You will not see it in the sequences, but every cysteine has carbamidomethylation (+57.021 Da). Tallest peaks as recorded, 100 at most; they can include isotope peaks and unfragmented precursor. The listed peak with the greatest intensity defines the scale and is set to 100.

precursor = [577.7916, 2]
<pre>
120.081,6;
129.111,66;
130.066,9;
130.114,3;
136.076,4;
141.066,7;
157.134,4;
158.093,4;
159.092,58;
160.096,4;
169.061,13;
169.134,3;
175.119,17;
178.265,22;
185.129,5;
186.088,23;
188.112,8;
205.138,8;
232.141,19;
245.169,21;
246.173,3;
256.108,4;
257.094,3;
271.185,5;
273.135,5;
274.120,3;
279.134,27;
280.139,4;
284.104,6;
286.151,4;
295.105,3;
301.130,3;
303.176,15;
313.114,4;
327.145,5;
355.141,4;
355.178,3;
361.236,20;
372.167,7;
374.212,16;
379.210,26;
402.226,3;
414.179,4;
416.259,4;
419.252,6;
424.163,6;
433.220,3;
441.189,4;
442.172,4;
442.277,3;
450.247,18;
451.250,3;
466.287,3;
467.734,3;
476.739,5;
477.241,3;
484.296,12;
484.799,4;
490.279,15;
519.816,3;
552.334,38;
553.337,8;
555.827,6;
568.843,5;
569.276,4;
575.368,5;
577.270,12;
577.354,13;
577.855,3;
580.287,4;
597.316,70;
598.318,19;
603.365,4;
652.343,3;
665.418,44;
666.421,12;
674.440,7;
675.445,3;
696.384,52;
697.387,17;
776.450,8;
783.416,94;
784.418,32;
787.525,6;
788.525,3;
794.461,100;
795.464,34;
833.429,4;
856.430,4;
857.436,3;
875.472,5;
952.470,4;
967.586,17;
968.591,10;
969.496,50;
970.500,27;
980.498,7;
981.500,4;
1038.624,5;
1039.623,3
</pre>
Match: ANWSVFFQR (confidence 0.99)
Molecular formula: C55H75N15O13; Calculated monoisotopic mass: 1153.5669 Da; Bond coverage: 7 of 8; From protein: Hypothetical conserved protein (RHE_CH00874, Q2KBV1); Protein's organism: Rhizobium etli; Precursor neutral mass: 1153.569 Da
Fragment assignments:
  175.119 y_1
  303.176 y_2
  450.247 y_3
  597.316 y_4
  696.384 y_5
  783.416 y_6
  969.496 y_7
  186.088 b_2
  372.167 b_3
  286.151 y_2-NH3
  433.220 y_3-NH3
  580.287 y_4-NH3
  952.470 y_7-NH3
  476.739 y_7-NH3 2+
  169.061 b_2-NH3
  355.141 b_3-NH3
  441.189 b_4-H2O
  442.172 b_4-NH3
  158.093 a_2
  569.276 prec-NH3 2+
  256.108 int(WS-H2O)
  273.135 int(NW-CO)
  274.120 int(WS)
  301.130 int(NW)
  120.081 imm. F
  159.092 imm. W
  160.096 imm. W isotope
  451.250 y_3 isotope
  477.241 y_7-NH3 2+ isotope
  598.318 y_4 isotope
  697.387 y_5 isotope
  784.418 y_6 isotope
  970.500 y_7 isotope

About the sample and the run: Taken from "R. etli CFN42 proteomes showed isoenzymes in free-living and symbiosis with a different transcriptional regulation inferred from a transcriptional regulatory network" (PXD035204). Biological source: Rhizobium etli CFN 42. The sample: strain: CFN42; material: free-living cells; setting: free-living culture; time: 6 h growth; medium: minimal medium with ammonium chloride and succinate. The enzyme used for digestion was trypsin. Setup: LTQ, HCD.